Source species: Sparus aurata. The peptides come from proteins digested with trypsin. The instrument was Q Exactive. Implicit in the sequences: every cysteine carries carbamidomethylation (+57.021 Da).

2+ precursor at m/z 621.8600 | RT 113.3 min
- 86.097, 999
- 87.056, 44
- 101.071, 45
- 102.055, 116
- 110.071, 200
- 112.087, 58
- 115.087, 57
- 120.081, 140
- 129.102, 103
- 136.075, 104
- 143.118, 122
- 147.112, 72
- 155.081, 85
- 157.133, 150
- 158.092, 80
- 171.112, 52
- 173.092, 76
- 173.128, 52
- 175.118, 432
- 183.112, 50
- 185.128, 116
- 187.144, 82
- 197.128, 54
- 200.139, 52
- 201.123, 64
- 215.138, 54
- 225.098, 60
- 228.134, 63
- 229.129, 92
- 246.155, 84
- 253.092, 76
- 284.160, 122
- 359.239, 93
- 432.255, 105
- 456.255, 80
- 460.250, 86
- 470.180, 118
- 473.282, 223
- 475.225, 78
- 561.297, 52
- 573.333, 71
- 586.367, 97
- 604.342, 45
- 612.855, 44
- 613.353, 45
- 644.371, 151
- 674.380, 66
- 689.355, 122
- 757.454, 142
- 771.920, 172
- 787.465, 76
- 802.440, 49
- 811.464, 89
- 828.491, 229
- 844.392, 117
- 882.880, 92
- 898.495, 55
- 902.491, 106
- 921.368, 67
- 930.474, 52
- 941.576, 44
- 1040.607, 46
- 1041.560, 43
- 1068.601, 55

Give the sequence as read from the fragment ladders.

For the precursor at m/z 621.8600 in charge state 2+, the neutral mass is 1241.705 Da.

y ions, from the C-terminus, starting at water plus a proton (19.018):
y1 175.118: +156.100 = R
y2 246.155: +71.037 = A
y4 432.255: +186.100 = a gap, perhaps S + V
y5 561.297: +129.042 = E
y6 674.380: +113.083 = L/I
y7 787.465: +113.085 = L/I
y8 902.491: +115.026 = D
Taking the last y ion from MH+ leaves 340.22 = a gap, not read here

From the N-terminus, the b series, with one proton (1.007) as its origin:
b2 185.128: +184.121 = a gap, perhaps A + L/I
b4 456.255: +271.127 = a gap, perhaps D + R
b(n) 811.464: +355.209 = a gap, not read here
b(n) 898.495: +87.031 = S
b(n) 1068.601: +170.106 = a gap, perhaps A + V, or G + L/I
MH+ - H2O - last b ion: 156.10 = R

Between the cleavages of b 185.128 and y 902.491, by the precursor mass: 156.10 = R
Between the cleavages of b 898.495 and y 246.155, by the precursor mass: 99.07 = V

Combined: [184.121]RDLLESVAR. These steps give only the mass of each gap. Mass does not tell L from I, so L stands for either.

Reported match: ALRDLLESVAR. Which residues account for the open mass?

AL accounts for the 184.121 gap (calc. 184.121).
Calculated mass 1241.709 Da; observed 1241.705 Da.

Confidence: 0.99
Fragment matches:
175.118  y1+
246.155  y2+
432.255  y4+
561.297  y5+
674.380  y6+
787.465  y7+
902.491  y8+
185.128  b2+
456.255  b4+
811.464  b7+
898.495  b8+
1068.601  b10+
158.092  y1-NH3+
229.129  y2-NH3+
1041.560  y9-NH3+
157.133  a2+
1040.607  a10+
612.855  p-H2O++
613.353  p-NH3++
143.118  internal VA-CO
171.112  internal VA
86.097  imm(L/I)
102.055  imm(E)
112.087  imm(R-NH3)